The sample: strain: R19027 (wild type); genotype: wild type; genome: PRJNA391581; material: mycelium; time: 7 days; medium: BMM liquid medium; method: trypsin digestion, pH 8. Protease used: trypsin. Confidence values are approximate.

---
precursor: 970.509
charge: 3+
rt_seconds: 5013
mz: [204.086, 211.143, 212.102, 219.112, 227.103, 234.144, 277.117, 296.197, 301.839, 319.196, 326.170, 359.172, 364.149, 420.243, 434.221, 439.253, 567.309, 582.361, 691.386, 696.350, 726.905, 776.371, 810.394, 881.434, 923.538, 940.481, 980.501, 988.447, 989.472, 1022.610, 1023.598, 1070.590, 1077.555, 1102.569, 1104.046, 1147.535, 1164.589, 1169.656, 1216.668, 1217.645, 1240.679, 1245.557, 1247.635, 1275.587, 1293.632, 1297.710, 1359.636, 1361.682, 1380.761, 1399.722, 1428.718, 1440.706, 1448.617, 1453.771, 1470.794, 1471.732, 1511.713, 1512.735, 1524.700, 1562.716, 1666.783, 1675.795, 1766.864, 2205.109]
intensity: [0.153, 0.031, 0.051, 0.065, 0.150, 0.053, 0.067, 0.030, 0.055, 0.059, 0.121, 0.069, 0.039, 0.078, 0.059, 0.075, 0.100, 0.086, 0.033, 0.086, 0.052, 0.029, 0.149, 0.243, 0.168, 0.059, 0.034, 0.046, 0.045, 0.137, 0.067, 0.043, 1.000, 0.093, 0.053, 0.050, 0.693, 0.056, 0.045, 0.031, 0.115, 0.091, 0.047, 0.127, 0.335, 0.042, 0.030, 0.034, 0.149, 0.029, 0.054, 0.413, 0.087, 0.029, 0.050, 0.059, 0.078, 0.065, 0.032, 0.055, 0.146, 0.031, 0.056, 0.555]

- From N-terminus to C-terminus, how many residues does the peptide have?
  It has 28 residues.

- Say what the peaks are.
  319.20 → y3 +TAK
420.24 → y4 +T
567.31 → y5 +F
696.35 → y6 +E
810.39 → y7 +N
881.43 → y8 +A
980.50 → y9 +V
1077.56 → y10 +P
1164.59 → y11 +S
1293.63 → y12 +E
1440.71 → y13 +F
1511.71 → y14 +A
296.20 → b3 +VPV
582.36 → b6 +GTK
923.54 → b9 +PLM
1022.61 → b10 +V
1169.66 → b11 +F
1297.71 → b13 +AG
1380.76 → b14-18
691.39 → b14-17^2
726.91 → b15-17^2
211.14 → internal-PL
219.11 → internal-FA
277.12 → internal-FE
364.15 → internal-FES

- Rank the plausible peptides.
  VPVGTKPLMVFAGTAFESPVANEFTTAK
Estimated confidence: firm, 99%

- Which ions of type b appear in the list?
  b3, b6, b9, b10, b11 and b13.